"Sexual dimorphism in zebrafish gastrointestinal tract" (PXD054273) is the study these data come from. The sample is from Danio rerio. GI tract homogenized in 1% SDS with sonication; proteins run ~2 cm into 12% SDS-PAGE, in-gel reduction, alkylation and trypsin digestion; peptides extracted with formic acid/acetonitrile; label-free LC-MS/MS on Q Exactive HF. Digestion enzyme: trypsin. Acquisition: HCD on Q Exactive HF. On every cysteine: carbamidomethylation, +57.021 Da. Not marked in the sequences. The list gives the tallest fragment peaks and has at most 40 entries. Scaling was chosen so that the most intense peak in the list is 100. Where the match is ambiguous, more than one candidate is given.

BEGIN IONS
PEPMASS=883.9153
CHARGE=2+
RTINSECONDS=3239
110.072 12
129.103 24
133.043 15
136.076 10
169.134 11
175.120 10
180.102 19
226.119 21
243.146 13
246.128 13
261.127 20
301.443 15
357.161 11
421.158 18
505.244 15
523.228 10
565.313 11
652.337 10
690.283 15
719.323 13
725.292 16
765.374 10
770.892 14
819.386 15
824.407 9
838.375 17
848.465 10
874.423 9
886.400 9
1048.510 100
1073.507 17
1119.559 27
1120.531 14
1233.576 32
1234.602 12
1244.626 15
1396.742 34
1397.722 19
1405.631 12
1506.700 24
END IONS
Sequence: LM[+15.9949]CLNAPILSDSTCR
Match confidence: 99%
Alternative assignments: none
Mods: oxidation on M2; Molecular formula: C71H123N21O25S3; Precursor mass error: -0.0 ppm; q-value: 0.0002; From protein: trypsin (prss1, Q561Z7); Protein positions: 159-173; Neutral mass: 1765.816 Da
Annotated peaks: 133.043 Imm-C(cam), 175.120 y(1), 261.127 b(2), 357.161 b(3)-CH4SO, 421.158 b(3), 523.228 y(4), 719.323 b(6), 725.292 y(6), 838.375 y(7), 1048.510 y(9), 1119.559 y(10), 1233.576 y(11), 1506.700 y(13)